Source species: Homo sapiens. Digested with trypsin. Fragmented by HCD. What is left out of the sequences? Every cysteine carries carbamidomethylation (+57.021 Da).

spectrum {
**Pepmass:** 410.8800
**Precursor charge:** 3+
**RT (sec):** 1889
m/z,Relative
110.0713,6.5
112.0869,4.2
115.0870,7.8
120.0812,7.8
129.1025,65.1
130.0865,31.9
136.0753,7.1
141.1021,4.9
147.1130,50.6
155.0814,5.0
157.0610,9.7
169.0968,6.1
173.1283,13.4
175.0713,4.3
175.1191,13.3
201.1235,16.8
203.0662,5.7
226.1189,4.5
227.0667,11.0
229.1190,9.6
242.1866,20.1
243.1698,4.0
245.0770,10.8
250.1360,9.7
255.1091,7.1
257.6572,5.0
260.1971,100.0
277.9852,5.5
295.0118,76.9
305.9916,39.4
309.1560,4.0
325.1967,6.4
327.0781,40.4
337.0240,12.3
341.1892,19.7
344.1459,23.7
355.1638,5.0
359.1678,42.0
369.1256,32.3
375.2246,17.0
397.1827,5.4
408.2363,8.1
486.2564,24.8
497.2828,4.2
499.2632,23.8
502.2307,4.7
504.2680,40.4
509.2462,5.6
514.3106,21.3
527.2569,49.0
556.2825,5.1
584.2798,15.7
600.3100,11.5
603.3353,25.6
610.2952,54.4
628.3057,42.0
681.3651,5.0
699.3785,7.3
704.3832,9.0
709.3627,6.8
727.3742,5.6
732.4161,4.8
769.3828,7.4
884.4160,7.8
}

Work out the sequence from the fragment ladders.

The precursor's neutral mass is 1229.618 Da, given m/z 410.8800 and charge 3+.

y fragments, read from the C-terminus, starting with one water and one proton (19.018):
y1 147.1130: +128.0952 = K
y2 260.1971: +113.0841 = L/I
y3 375.2246: +115.0275 = D
y4 504.2680: +129.0434 = E
y5 603.3353: +99.0673 = V
y6 704.3832: +101.0479 = T
Taking the last y ion from MH+ leaves 526.24 = a gap, left open

b series, read from the N-terminus, beginning at a proton (1.007):
b2 203.0662: +202.0589 = a gap that fits A + M, or D + S (order open)
b3 359.1678: +156.1016 = R
b5 527.2569: +168.0891 = a gap that fits A + P (order open)
b6 628.3057: +101.0488 = T
b7 727.3742: +99.0685 = V

Result: <202.0589>R<168.0891>TVEDLK, incomplete where a mass is shown. Mass does not tell L from I, so L stands for either.

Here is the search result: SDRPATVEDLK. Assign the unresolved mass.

202.0589: SD, 202.059 by calculation
168.0891: PA, 168.090 by calculation
Total: 1229.625 Da calculated, 1229.618 Da from the precursor.

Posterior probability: 90%
Ions assigned: 112.0869 imm(R-NH3), 129.1025 y1-H2O, 130.0865 y1-NH3, 141.1021 PA-CO internal, 147.1130 y1, 169.0968 PA internal, 173.1283 TV-CO internal, 175.0713 a2, 201.1235 TV internal, 203.0662 b2, 227.0667 ED-H2O internal, 229.1190 VE internal, 242.1866 y2-H2O, 243.1698 y2-NH3, 245.0770 ED internal, 260.1971 y2, 325.1967 RPA internal, 344.1459 VED internal, 359.1678 b3, 375.2246 y3, 486.2564 y4-H2O, 499.2632 a5, 504.2680 y4, 509.2462 b5-H2O, 527.2569 b5, 600.3100 a6, 603.3353 y5, 610.2952 b6-H2O, 628.3057 b6, 699.3785 a7, 704.3832 y6, 709.3627 b7-H2O, 727.3742 b7